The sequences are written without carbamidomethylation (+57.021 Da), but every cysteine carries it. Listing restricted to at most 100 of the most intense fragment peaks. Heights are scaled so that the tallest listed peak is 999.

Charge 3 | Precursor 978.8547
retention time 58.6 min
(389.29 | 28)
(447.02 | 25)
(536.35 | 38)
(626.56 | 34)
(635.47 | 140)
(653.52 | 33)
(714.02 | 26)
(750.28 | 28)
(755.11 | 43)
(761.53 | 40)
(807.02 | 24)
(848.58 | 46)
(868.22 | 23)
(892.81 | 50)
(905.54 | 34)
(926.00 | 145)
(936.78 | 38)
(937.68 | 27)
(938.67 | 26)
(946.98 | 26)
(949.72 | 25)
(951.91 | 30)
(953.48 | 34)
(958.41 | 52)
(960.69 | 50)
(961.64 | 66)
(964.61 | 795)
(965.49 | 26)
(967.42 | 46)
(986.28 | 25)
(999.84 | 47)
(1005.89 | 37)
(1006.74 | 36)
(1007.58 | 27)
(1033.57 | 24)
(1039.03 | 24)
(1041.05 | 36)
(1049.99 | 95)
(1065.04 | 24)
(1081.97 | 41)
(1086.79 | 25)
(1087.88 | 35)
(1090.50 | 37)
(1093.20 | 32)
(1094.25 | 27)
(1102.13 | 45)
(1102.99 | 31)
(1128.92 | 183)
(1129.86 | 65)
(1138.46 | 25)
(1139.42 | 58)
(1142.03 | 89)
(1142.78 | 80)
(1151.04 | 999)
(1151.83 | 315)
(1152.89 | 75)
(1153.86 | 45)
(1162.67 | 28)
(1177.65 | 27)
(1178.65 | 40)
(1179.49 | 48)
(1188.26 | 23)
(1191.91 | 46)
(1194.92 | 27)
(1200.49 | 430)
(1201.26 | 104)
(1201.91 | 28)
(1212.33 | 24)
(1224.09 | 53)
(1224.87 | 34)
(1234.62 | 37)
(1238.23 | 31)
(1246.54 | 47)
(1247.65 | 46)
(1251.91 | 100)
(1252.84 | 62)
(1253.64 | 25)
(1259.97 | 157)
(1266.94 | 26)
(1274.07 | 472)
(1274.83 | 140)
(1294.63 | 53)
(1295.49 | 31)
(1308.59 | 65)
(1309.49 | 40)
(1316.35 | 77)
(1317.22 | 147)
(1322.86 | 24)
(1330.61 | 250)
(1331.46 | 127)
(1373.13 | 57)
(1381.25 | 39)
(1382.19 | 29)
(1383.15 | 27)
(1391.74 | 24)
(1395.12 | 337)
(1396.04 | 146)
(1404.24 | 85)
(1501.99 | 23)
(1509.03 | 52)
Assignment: (+26)-TGLQARPAALFVQEANRFTSDVFLEK
Confidence: more likely than not
Peak annotations: 389.29 -> y3 | 536.35 -> y4 | 635.47 -> y5 | 1404.24 -> y25^2 | 653.52 -> b6 | 1251.91 -> b12 | 1509.03 -> b14 | 926.00 -> b17^2 | 1049.99 -> b19^2 | 1151.04 -> b21^2 | 1200.49 -> b22^2 | 1274.07 -> b23^2 | 1330.61 -> b24^2 | 1395.12 -> b25^2 | 1142.03 -> y20^2 or b21-H2O^2 | 1252.84 -> b12+i

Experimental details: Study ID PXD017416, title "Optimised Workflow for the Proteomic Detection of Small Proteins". Species of origin: Bacillus subtilis subsp. subtilis str. 168. The sample: strain: 168 trp+; material: cells (intracellular proteins); extract: Lys-C digest; method: LTQ Orbitrap Elite, CID. Fragmented using CID. MS2 resolution: low (0.5 m/z tolerance).